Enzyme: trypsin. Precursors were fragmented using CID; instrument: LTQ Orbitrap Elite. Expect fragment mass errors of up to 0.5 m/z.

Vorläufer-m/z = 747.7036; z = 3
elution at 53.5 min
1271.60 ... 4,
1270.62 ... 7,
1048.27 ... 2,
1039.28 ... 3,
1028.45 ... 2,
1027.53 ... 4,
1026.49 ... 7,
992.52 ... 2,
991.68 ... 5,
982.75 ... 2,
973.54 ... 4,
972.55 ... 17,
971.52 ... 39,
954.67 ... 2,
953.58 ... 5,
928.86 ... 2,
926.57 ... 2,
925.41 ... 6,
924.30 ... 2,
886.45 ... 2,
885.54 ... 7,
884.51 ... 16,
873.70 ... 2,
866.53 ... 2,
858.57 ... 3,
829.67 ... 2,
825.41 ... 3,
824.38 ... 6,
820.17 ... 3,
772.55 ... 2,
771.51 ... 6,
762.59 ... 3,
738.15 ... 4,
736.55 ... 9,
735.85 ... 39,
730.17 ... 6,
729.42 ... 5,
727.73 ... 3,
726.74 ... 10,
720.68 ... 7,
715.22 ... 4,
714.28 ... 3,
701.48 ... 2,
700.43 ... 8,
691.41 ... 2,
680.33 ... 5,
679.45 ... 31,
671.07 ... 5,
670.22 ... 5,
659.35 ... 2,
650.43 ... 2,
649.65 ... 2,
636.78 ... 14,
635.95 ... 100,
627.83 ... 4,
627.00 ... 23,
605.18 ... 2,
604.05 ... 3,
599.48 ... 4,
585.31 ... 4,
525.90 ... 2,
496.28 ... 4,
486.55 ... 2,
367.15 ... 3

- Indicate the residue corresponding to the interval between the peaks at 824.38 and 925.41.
  The spacing of 101.03 matches threonine (T), whose residue mass is 101.05.

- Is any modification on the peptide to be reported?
  Yes, this peptide has oxidation on M11.

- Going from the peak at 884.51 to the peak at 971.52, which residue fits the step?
  Taking the difference yields 87.01, in agreement with serine (S), residue mass 87.03.

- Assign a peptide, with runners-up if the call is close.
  {"LKETLDALSPM(+15.99)TTDNVEGYK": 0.99}

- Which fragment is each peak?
  y11²⁺ (635.95), y13²⁺ (735.85), b9 (971.52), y12²⁺ (679.45), y11-H2O²⁺ (627.00), b9 M+1 (972.55), b8 (884.51), y13-H2O²⁺ (726.74), b6 (700.43), y9 (1026.49), y11 (1270.62), y7 (824.38), y8 (925.41), b9-H2O (953.58), y9 M+1 (1027.53), y4 (496.28), b5 (585.31), y11 M+1 (1271.60), y7 M+1 (825.41), y3 (367.15), y8 M+1 (926.57), y6-H2O (691.41), b9-H2O M+1 (954.67), b6 M+1 (701.48)